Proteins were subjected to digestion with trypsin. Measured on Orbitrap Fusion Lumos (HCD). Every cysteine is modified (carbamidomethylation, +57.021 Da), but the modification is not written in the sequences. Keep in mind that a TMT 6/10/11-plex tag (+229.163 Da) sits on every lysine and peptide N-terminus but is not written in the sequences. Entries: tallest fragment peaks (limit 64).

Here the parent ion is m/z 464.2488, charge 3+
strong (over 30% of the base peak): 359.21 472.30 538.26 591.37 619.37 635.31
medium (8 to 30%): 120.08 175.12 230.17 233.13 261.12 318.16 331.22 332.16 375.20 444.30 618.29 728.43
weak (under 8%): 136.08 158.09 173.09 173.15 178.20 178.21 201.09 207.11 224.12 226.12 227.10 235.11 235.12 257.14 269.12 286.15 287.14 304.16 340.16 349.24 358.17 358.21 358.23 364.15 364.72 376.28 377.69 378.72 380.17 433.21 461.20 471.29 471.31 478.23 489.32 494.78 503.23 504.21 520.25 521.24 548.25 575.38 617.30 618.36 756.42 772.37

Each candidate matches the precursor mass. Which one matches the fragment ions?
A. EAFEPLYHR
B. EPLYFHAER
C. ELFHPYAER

It's C: ELFHPYAER. A count of matched b and y ions gives 2 for A, 4 for B and 12 for C.

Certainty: 99%
Fragment annotation: 175.12 [y1 +R], 304.16 [y2 +E], 375.20 [y3 +A], 538.26 [y4 +Y], 635.31 [y5 +P], 318.16 [y5++], 772.37 [y6 +H], 359.21 [b1 +E], 472.30 [b2 +L], 619.37 [b3 +F], 756.42 [b4 +H], 378.72 [b4++], 158.09 [y1-NH3], 286.15 [y2-H2O], 287.14 [y2-NH3], 358.17 [y3-NH3], 520.25 [y4-H2O], 521.24 [y4-NH3], 261.12 [y4-NH3++], 617.30 [y5-H2O], 618.29 [y5-NH3], 377.69 [y6-H2O++], 331.22 [a1], 444.30 [a2], 591.37 [a3], 728.43 [a4], 173.09 [internal AE-CO], 201.09 [internal AE], 207.11 [internal YA-CO], 235.11 [internal YA], 235.12 [internal HP], 332.16 [internal PYA], 364.15 [internal YAE], 461.20 [internal PYAE], 120.08 [imm(F)], 136.08 [imm(Y)], 230.17 [cleaved tag]